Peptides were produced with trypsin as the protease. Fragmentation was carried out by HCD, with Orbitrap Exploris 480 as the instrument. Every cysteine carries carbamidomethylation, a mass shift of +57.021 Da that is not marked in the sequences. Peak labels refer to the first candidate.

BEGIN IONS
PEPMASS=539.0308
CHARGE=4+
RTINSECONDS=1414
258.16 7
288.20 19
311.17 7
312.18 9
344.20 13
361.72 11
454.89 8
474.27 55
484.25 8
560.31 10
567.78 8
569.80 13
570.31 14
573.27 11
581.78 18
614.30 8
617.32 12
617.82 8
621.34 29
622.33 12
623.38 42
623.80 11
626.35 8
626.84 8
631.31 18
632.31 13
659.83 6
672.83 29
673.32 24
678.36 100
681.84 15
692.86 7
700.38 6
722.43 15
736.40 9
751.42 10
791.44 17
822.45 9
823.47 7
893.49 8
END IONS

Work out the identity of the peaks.
y2 (288.20), y4 (474.27), y5 (621.34), y5^2+ (311.17), y6 (678.36), y7 (791.44), b2 (258.16), b4 (484.25), b10^2+ (581.78), b11^2+ (631.31), b12^2+ (681.84), b12^3+ (454.89), b10-17^2+ (573.27), b12-18^2+ (672.83), b12-17^2+ (673.32)

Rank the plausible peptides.
RTPEKDNYSAVTIGFGEIR
ID confidence: 0.99
Alternatives: nothing close

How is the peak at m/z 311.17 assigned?
The ion y5^2+ gives the peak at m/z 311.17; it corresponds to the last 5 residues (FGEIR), charge 2+.

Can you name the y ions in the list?
y2, y4, y5, y6 and y7.